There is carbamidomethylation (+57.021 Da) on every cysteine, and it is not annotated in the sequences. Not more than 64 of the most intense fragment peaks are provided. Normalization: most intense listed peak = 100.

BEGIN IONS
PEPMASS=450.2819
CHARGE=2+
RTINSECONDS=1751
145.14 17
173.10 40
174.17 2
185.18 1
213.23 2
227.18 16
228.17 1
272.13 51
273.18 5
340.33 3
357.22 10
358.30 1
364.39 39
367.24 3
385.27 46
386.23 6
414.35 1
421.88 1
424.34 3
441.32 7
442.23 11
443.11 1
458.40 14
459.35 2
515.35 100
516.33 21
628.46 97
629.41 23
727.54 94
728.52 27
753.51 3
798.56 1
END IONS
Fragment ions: 458.40 -> y4; 515.35 -> y5 +G; 628.46 -> y6 +L; 727.54 -> y7 +V; 364.39 -> y7++; 173.10 -> b2 +TA; 272.13 -> b3 +V; 385.27 -> b4 +L; 442.23 -> b5 +G; 753.51 -> b8 +PTL; 367.24 -> b4-H2O; 424.34 -> b5-H2O; 145.14 -> a2; 357.22 -> a4; 386.23 -> b4 isotope; 443.11 -> b5 isotope; 459.35 -> y4 isotope; 516.33 -> y5 isotope; 629.41 -> y6 isotope; 728.52 -> y7 isotope
Interpretation: TAVLGPTLK (0.99)
Elemental formula: C41H74N10O12
Explained intensity: 94%
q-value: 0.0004
Neutral mass: 898.549 Da

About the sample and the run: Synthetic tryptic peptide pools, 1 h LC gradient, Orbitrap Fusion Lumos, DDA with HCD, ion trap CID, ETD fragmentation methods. Sample conditions: run type: standard; material: synthetic tryptic peptide pool. These are CID spectra. Fragment m/z values are accurate only to about 0.5. Sample: chemically synthesised peptides.